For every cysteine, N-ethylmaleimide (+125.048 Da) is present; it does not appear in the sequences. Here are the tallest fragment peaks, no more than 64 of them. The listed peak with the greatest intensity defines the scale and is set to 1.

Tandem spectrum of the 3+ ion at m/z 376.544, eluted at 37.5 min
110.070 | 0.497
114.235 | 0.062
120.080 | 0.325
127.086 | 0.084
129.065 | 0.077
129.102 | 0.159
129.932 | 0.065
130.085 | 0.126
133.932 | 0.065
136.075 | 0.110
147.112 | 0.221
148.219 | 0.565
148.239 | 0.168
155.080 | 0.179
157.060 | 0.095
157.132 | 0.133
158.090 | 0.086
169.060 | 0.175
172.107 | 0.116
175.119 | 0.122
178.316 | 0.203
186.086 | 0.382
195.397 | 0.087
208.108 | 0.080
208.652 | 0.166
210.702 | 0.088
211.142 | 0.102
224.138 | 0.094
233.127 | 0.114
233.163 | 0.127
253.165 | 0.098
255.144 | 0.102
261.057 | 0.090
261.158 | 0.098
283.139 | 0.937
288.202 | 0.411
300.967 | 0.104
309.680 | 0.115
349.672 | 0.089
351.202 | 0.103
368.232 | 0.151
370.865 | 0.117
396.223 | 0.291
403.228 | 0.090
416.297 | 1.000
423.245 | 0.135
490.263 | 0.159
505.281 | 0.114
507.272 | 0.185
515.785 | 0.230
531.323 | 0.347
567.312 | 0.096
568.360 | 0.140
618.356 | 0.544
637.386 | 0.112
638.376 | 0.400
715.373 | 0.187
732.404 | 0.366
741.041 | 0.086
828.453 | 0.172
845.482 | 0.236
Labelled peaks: 147.112 [y1 +K]; 416.297 [y3 +LR]; 208.652 [y3++]; 531.323 [y4 +D]; 618.356 [y5 +S]; 309.680 [y5++]; 732.404 [y6 +N]; 845.482 [y7 +L]; 423.245 [y7++]; 515.785 [y9++ +GQ]; 155.080 [b2 +PG]; 283.139 [b3 +Q]; 396.223 [b4 +L]; 129.102 [y1-H2O]; 130.085 [y1-NH3]; 715.373 [y6-NH3]; 828.453 [y7-NH3]; 507.272 [y9-NH3++]; 127.086 [a2]; 255.144 [a3]; 370.865 [p-NH3+++]; 158.090 [GQ-CO internal]; 186.086 [GQ internal]
What it could be:
- PGQLNSDLRK (prob. 99%)
Modifications: none
Share of listed intensity explained: 52%
Residues the ladder does not order: L8-R9

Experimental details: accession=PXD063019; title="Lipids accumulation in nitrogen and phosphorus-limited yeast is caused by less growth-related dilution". Species in the dataset: Yarrowia lipolytica and Rhodotorula toruloides. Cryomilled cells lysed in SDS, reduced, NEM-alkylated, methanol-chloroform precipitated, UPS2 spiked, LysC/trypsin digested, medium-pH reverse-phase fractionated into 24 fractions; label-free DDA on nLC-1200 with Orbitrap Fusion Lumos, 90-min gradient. Experimental condition: strain: IFO0880; material: cells; method: label-free data-dependent acquisition, Orbitrap Fusion Lumos. The peptides come from proteins digested with trypsin. Fragmentation was carried out by HCD.